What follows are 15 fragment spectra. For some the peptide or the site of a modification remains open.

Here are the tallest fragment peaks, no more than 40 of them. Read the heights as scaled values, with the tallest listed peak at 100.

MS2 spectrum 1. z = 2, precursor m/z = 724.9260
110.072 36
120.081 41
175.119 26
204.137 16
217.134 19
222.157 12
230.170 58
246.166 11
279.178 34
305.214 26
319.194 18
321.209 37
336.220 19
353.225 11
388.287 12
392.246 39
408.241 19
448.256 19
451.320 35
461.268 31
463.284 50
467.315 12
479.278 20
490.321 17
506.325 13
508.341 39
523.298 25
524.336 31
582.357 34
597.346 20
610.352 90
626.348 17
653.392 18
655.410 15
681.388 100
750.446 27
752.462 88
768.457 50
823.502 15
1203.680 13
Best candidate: (+304.21)-SAFAP(+15.99)FGK(+304.21) (confidence 75%)
Annotated peaks: [(451.320, "y1"), (508.341, "y2"), (655.410, "y3"), (768.457, "y4"), (392.246, "b1"), (463.284, "b2"), (610.352, "b3"), (681.388, "b4"), (750.446, "y4-H2O"), (582.357, "a3"), (653.392, "a4"), (120.081, "imm(F)"), (305.214, "intact tag")]

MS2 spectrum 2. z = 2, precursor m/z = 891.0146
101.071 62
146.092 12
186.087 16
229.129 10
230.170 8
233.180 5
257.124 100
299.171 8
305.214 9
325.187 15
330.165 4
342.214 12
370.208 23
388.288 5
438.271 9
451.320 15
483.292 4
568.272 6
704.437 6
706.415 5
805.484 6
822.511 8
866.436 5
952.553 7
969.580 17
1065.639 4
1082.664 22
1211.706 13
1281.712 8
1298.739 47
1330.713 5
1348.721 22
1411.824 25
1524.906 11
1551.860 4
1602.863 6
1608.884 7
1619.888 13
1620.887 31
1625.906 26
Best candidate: AGQLLSELFTNRK(+304.21) (confidence 90%); alternatively AGQLISELFTNRK(+304.21) (confidence 10%)
These differ only by I and L, which have the same mass.
Annotated peaks, taking the likeliest candidate: [(451.320, "y1"), (822.511, "y4"), (969.580, "y5"), (1082.664, "y6"), (1211.706, "y7"), (1298.739, "y8"), (1411.824, "y9"), (706.415, "y9++"), (1524.906, "y10"), (257.124, "b3"), (370.208, "b4"), (483.292, "b5"), (1330.713, "b12"), (704.437, "y3-NH3"), (805.484, "y4-NH3"), (952.553, "y5-NH3"), (1065.639, "y6-NH3"), (1281.712, "y8-NH3"), (101.071, "a2"), (229.129, "a3"), (342.214, "a4"), (186.087, "GQ internal"), (299.171, "GQL internal"), (330.165, "LSE internal"), (305.214, "intact tag")]

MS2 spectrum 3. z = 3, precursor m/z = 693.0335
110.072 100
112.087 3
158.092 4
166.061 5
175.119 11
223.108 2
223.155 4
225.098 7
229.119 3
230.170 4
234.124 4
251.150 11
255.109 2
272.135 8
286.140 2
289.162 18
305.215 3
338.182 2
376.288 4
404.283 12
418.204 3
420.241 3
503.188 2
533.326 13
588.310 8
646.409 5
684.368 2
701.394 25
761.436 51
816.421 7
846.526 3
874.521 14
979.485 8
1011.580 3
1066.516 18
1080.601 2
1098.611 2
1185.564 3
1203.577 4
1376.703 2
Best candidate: (+304.21)-VELDLHSYDLGIENR (confidence 99%)
Cleavage: one end was not made by the enzyme
Annotated peaks: [(175.119, "y1"), (289.162, "y2"), (418.204, "y3"), (588.310, "y5"), (701.394, "y6"), (816.421, "y7"), (979.485, "y8"), (1066.516, "y9"), (1203.577, "y10"), (404.283, "b1"), (533.326, "b2"), (646.409, "b3"), (761.436, "b4"), (874.521, "b5"), (1011.580, "b6"), (1098.611, "b7"), (1376.703, "b9"), (158.092, "y1-NH3"), (272.135, "y2-NH3"), (684.368, "y6-NH3"), (1185.564, "y10-H2O"), (1080.601, "b7-H2O"), (376.288, "a1"), (846.526, "a5"), (223.155, "LH-CO internal"), (225.098, "HS internal"), (229.119, "LD internal"), (251.150, "LH internal"), (286.140, "DLG internal"), (338.182, "LHS internal"), (503.188, "HSYD internal"), (110.072, "imm(H)"), (112.087, "imm(R-NH3)"), (305.215, "intact tag")]

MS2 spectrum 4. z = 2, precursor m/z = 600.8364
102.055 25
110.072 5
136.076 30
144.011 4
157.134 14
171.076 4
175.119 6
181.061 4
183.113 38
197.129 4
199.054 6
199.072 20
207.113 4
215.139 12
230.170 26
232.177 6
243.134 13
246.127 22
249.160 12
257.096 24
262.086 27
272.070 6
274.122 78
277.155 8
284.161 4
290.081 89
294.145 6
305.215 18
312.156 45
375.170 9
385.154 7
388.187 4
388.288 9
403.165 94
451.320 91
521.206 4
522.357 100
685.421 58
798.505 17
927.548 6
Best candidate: IC(+57.02)ELYAK(+304.21) (confidence 65%); alternatively LC(+57.02)ELYAK(+304.21) (confidence 35%)
These differ only by I and L, which have the same mass.
Annotated peaks, taking the likeliest candidate: [(451.320, "y1"), (522.357, "y2"), (685.421, "y3"), (798.505, "y4"), (927.548, "y5"), (274.122, "b2"), (403.165, "b3"), (385.154, "b3-H2O"), (246.127, "a2"), (375.170, "a3"), (215.139, "EL-CO internal"), (243.134, "EL internal"), (249.160, "LY-CO internal"), (262.086, "C(+57.02)E-CO internal"), (272.070, "C(+57.02)E-H2O internal"), (277.155, "LY internal"), (290.081, "C(+57.02)E internal"), (102.055, "imm(E)"), (136.076, "imm(Y)"), (305.215, "intact tag")]

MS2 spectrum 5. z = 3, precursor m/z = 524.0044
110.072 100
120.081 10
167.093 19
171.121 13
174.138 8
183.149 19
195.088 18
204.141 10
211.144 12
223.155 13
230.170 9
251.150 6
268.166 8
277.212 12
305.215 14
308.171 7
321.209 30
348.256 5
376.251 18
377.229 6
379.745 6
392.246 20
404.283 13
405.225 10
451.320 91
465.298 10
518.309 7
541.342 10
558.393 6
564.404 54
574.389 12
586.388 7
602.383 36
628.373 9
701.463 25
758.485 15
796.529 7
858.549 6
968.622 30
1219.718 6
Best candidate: (+304.21)-AP(+15.99)LPLGHIK(+304.21) (confidence 70%)
Annotated peaks: [(451.320, "y1"), (564.404, "y2"), (701.463, "y3"), (758.485, "y4"), (379.745, "y4++"), (968.622, "y6"), (376.251, "b1"), (602.383, "b3"), (348.256, "a1"), (574.389, "a3"), (167.093, "GH-CO internal"), (183.149, "LP-CO internal"), (195.088, "GH internal"), (211.144, "LP internal"), (223.155, "HI-CO internal"), (251.150, "HI internal"), (268.166, "PLG internal"), (308.171, "LGH internal"), (405.225, "PLGH internal"), (518.309, "PLGHI internal"), (110.072, "imm(H)"), (305.215, "intact tag")]

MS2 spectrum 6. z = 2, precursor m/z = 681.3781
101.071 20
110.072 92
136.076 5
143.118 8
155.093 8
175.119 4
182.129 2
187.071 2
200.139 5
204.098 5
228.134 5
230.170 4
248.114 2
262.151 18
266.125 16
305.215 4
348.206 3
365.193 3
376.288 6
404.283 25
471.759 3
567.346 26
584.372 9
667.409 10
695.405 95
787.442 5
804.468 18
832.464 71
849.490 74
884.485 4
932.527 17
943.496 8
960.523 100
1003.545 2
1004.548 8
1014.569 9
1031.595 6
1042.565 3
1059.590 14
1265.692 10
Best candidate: (+304.21)-VYQHQVVAN (confidence 99%)
Cleavage: one end was not made by the enzyme
Annotated peaks: [(204.098, "y2"), (404.283, "b1"), (567.346, "b2"), (695.405, "b3"), (832.464, "b4"), (960.523, "b5"), (1059.590, "b6"), (187.071, "y2-NH3"), (943.496, "b5-NH3"), (471.759, "b5-H2O++"), (1042.565, "b6-NH3"), (376.288, "a1"), (667.409, "a3"), (804.468, "a4"), (932.527, "a5"), (1031.595, "a6"), (200.139, "QV-CO internal"), (228.134, "QV internal"), (266.125, "QH internal"), (365.193, "HQV internal"), (101.071, "imm(Q)"), (110.072, "imm(H)"), (136.076, "imm(Y)"), (305.215, "intact tag")]

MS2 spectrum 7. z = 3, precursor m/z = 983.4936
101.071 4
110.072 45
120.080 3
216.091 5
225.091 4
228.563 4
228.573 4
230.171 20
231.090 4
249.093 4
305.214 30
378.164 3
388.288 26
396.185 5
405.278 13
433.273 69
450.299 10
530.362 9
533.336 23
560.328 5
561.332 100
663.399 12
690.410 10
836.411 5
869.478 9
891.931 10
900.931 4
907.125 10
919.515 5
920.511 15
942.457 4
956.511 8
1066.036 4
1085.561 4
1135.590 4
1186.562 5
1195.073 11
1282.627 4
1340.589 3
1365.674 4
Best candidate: (+304.21)-QQPPNSFSQQHSETQGAEK(+304.21)PD (confidence 90%)
Cleavage: one end was not made by the enzyme
Annotated peaks: [(663.399, "y3"), (1365.674, "y10"), (433.273, "b1"), (561.332, "b2"), (869.478, "b5"), (956.511, "b6"), (1085.561, "b7-H2O"), (405.278, "a1"), (533.336, "a2"), (396.185, "PPNS internal"), (530.362, "K(+304.21)P internal"), (690.410, "GAEK(+304.21) internal"), (101.071, "imm(Q)"), (110.072, "imm(H)"), (120.080, "imm(F)"), (305.214, "intact tag")]

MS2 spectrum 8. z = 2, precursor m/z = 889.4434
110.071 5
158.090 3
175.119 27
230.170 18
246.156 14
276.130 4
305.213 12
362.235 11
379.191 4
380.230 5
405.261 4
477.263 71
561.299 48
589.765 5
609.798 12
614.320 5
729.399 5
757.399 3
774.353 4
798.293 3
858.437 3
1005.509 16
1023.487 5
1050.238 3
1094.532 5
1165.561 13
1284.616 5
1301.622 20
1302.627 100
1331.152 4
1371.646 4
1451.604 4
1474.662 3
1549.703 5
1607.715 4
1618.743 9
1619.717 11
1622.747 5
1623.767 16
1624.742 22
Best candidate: (+304.21)-GN(+0.98)HAAFQADVSEAR (confidence 70%); alternatively (+304.21)-GNHAAFQ(+0.98)ADVSEAR (confidence 15%)
These differ only in where the modification sits.
Annotated peaks, taking the likeliest candidate: [(175.119, "y1"), (246.156, "y2"), (561.299, "y5"), (1301.622, "y12"), (362.235, "b1"), (477.263, "b2"), (614.320, "b3"), (158.090, "y1-NH3"), (110.071, "imm(H)"), (305.213, "intact tag")]

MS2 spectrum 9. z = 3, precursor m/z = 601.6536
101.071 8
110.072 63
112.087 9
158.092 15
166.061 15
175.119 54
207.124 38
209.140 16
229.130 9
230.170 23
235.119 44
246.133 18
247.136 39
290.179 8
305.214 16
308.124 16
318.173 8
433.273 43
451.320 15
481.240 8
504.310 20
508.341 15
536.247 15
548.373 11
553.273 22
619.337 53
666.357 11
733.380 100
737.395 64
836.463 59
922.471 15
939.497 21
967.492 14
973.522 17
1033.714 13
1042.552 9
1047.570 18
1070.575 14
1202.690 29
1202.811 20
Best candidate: unassigned

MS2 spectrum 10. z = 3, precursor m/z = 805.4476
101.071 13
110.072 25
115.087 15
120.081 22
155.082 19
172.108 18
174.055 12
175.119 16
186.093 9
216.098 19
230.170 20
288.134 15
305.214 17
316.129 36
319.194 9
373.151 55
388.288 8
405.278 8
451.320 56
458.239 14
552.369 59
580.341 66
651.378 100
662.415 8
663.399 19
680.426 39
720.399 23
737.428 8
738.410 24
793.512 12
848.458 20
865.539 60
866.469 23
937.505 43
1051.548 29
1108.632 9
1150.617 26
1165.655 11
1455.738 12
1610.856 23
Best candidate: (+304.21)-QFASQANVVGPW(+31.99)IQTK(+304.21) (confidence 90%)
Annotated peaks: [(451.320, "y1"), (552.369, "y2"), (680.426, "y3"), (793.512, "y4"), (1108.632, "y6"), (1165.655, "y7"), (580.341, "b2"), (651.378, "b3"), (738.410, "b4"), (866.469, "b5"), (937.505, "b6"), (1051.548, "b7"), (1150.617, "b8"), (662.415, "y3-H2O"), (663.399, "y3-NH3"), (720.399, "b4-H2O"), (848.458, "b5-H2O"), (405.278, "a1"), (155.082, "GP internal"), (216.098, "SQ internal"), (288.134, "PW(+31.99)-CO internal"), (316.129, "PW(+31.99) internal"), (373.151, "GPW(+31.99) internal"), (101.071, "imm(Q)"), (120.081, "imm(F)"), (305.214, "intact tag")]

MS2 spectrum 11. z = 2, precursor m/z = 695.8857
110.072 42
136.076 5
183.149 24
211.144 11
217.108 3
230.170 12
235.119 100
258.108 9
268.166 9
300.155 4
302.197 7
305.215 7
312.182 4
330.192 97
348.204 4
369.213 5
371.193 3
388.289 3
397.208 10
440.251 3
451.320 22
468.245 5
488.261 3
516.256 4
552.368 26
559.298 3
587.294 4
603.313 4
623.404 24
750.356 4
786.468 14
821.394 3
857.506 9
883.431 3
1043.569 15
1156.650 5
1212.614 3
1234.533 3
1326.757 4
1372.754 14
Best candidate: HPLGEAYATK(+304.21) (confidence 99%)
Annotated peaks: [(451.320, "y1"), (552.368, "y2"), (623.404, "y3"), (786.468, "y4"), (857.506, "y5"), (1043.569, "y7"), (1156.650, "y8"), (235.119, "b2"), (348.204, "b3"), (217.108, "b2-H2O"), (330.192, "b3-H2O"), (516.256, "b5-H2O"), (587.294, "b6-H2O"), (750.356, "b7-H2O"), (821.394, "b8-H2O"), (183.149, "PL-CO internal"), (211.144, "PL internal"), (258.108, "GEA internal"), (268.166, "PLG internal"), (300.155, "LGE internal"), (371.193, "LGEA internal"), (397.208, "PLGE internal"), (468.245, "PLGEA internal"), (110.072, "imm(H)"), (136.076, "imm(Y)"), (305.215, "intact tag")]

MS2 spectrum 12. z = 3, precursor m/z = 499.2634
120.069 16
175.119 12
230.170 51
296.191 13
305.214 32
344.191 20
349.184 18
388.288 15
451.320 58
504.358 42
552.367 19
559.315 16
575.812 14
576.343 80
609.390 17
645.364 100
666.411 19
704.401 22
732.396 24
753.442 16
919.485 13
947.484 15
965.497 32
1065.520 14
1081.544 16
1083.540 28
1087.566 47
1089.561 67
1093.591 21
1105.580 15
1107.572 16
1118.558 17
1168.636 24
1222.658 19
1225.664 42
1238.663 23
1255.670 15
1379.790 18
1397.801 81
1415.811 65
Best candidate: (+304.21)-RDS(+79.97)SGGTK(+304.21) (confidence 80%); alternatively (+304.21)-RDSS(+79.97)GGTK(+304.21) (confidence 15%)
These differ only in where the modification sits.
Annotated peaks, taking the likeliest candidate: [(451.320, "y1"), (552.367, "y2"), (609.390, "y3"), (666.411, "y4"), (753.442, "y5"), (576.343, "b2"), (296.191, "y3-H2O++"), (559.315, "b2-NH3"), (645.364, "b3-H3PO4"), (732.396, "b4-H3PO4"), (947.484, "b7-H3PO4"), (305.214, "intact tag")]

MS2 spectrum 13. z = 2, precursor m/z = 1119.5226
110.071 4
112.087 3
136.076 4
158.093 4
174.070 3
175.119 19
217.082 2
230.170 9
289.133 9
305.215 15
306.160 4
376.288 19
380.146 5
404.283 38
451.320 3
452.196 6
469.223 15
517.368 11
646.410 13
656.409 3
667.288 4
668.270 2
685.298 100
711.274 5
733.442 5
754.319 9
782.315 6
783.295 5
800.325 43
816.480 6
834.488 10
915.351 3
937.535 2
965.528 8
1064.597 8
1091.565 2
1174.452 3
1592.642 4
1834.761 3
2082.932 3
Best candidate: (+304.21)-VLESTMVC(+57.02)VDN(+0.98)SEYMR (confidence 99%)
Annotated peaks: [(175.119, "y1"), (306.160, "y2"), (469.223, "y3"), (685.298, "y5"), (800.325, "y6"), (915.351, "y7"), (1174.452, "y9"), (1592.642, "y13"), (1834.761, "y15"), (404.283, "b1"), (517.368, "b2"), (646.410, "b3"), (733.442, "b4"), (834.488, "b5"), (965.528, "b6"), (1064.597, "b7"), (158.093, "y1-NH3"), (289.133, "y2-NH3"), (452.196, "y3-NH3"), (667.288, "y5-H2O"), (668.270, "y5-NH3"), (782.315, "y6-H2O"), (783.295, "y6-NH3"), (816.480, "b5-H2O"), (376.288, "a1"), (937.535, "a6"), (217.082, "ES internal"), (380.146, "SEY internal"), (112.087, "imm(R-NH3)"), (136.076, "imm(Y)"), (305.215, "intact tag")]

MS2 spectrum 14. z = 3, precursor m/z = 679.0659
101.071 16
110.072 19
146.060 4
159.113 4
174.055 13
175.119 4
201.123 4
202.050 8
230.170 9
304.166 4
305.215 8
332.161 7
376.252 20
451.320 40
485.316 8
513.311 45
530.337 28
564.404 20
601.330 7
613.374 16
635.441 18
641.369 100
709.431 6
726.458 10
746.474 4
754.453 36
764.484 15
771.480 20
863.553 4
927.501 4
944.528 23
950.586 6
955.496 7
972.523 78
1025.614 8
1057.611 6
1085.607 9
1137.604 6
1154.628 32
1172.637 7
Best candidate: (+304.21)-AHQLW(+31.99)LSVEALK(+304.21) (confidence 90%)
Annotated peaks: [(451.320, "y1"), (564.404, "y2"), (635.441, "y3"), (764.484, "y4"), (863.553, "y5"), (950.586, "y6"), (376.252, "b1"), (513.311, "b2"), (641.369, "b3"), (754.453, "b4"), (972.523, "b5"), (1085.607, "b6"), (1172.637, "b7"), (746.474, "y4-H2O"), (955.496, "b5-NH3"), (1154.628, "b7-H2O"), (485.316, "a2"), (613.374, "a3"), (726.458, "a4"), (944.528, "a5"), (1057.611, "a6"), (201.123, "LS internal"), (304.166, "LW(+31.99)-CO internal"), (332.161, "LW(+31.99) internal"), (101.071, "imm(Q)"), (110.072, "imm(H)"), (305.215, "intact tag")]

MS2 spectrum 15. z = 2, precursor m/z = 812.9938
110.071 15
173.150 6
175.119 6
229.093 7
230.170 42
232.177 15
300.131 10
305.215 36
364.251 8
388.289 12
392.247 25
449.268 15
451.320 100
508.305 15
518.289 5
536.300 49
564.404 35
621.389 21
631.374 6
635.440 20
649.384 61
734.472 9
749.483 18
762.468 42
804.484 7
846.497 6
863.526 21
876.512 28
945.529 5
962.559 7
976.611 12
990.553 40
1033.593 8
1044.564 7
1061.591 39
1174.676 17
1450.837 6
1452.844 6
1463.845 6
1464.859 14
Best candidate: (+304.21)-SGSLLNNAIK(+304.21) (confidence 99%)
Cleavage: one end was not made by the enzyme
Annotated peaks: [(451.320, "y1"), (564.404, "y2"), (635.440, "y3"), (749.483, "y4"), (863.526, "y5"), (976.611, "y6"), (392.247, "b1"), (449.268, "b2"), (536.300, "b3"), (649.384, "b4"), (762.468, "b5"), (876.512, "b6"), (990.553, "b7"), (1061.591, "b8"), (1174.676, "b9"), (846.497, "y5-NH3"), (518.289, "b3-H2O"), (631.374, "b4-H2O"), (1044.564, "b8-NH3"), (364.251, "a1"), (508.305, "a3"), (621.389, "a4"), (734.472, "a5"), (962.559, "a7"), (1033.593, "a8"), (804.484, "precursor-NH3++"), (229.093, "NN internal"), (300.131, "NNA internal"), (305.215, "intact tag")]

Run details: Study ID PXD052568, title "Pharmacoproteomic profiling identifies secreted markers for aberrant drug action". The sample was sourced from Homo sapiens. The study profiled the effects of 46 drugs and 8 tool compounds with different levels of liver-injury concern on the secretome of HepaRG hepatocyte-like cells, using TMT-based proteomics. Intracellular thermal proteome profiling was used to link dysregulated mechanisms to extracellular markers. The proteins had been digested by trypsin.